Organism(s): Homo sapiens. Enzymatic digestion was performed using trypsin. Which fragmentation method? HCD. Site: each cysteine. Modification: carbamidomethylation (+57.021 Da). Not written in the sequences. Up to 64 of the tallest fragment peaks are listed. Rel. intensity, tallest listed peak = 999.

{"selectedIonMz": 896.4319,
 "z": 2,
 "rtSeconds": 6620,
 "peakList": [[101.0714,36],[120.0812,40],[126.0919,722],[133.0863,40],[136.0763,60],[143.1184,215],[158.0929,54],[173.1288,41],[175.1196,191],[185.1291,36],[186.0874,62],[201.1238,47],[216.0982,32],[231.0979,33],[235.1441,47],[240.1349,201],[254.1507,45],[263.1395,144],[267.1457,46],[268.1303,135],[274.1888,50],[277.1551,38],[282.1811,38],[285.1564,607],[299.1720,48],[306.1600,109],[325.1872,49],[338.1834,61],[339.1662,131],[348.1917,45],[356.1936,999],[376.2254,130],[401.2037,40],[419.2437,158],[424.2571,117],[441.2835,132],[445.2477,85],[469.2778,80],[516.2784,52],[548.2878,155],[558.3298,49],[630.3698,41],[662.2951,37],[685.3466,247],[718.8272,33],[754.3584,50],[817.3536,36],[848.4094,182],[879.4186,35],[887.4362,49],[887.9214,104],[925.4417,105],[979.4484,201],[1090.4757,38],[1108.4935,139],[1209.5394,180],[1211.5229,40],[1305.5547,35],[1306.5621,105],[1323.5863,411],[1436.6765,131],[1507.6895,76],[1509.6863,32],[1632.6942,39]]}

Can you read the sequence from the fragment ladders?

Precursor: m/z 896.4319; charge: 2+; neutral mass: 1790.849 Da.

y ions in order from the C-terminus, measured from water plus a proton (19.018):
y1 175.1196: +156.1018 = R
y2 306.1600: +131.0404 = M
y3 419.2437: +113.0837 = L/I
y4 548.2878: +129.0441 = E
y5 685.3466: +137.0588 = H
y6 848.4094: +163.0628 = Y
y7 979.4484: +131.0390 = M
y8 1108.4935: +129.0451 = E
y9 1209.5394: +101.0459 = T
y10 1323.5863: +114.0469 = N
y11 1436.6765: +113.0902 = L/I
Gap from the last y ion to MH+: 355.18 = a gap, left open

b series, read from the N-terminus, starting from a proton (1.007):
b2 285.1564: +284.1491 = a gap (could be Q + R, in either order)
b3 356.1936: +71.0372 = A
b4 469.2778: +113.0842 = L/I

What the steps support is <gap 284.1491>ALNTEMYHELMR; they leave the rest open. Leu and Ile weigh the same, so both are written L.

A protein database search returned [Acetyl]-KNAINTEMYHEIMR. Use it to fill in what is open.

Gap 284.1491 -> [Acetyl]-KN (284.148)
Total: 1790.844 Da calculated, 1790.849 Da from the precursor.

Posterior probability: 95%
Other contenders: K[Acetyl]NAINTEMYHEIMR (prob. 5%)
Fragment assignments under the best match: 175.12 y1, 306.16 y2, 419.24 y3, 548.29 y4, 685.35 y5, 848.41 y6, 979.45 y7, 1108.49 y8, 1209.54 y9, 1323.59 y10, 662.30 y10^2, 1436.68 y11, 754.36 y12^2, 285.16 b2, 356.19 b3, 469.28 b4, 158.09 y1-NH3, 1306.56 y10-NH3, 267.15 b2-H2O, 268.13 b2-NH3, 338.18 b3-H2O, 339.17 b3-NH3, 143.12 a1, 441.28 a4, 887.92 parent-NH3^2, 185.13 int(AI), 186.09 int(NA), 216.10 int(NT), 231.10 int(TE), 299.17 int(NAI), 136.08 Y immonium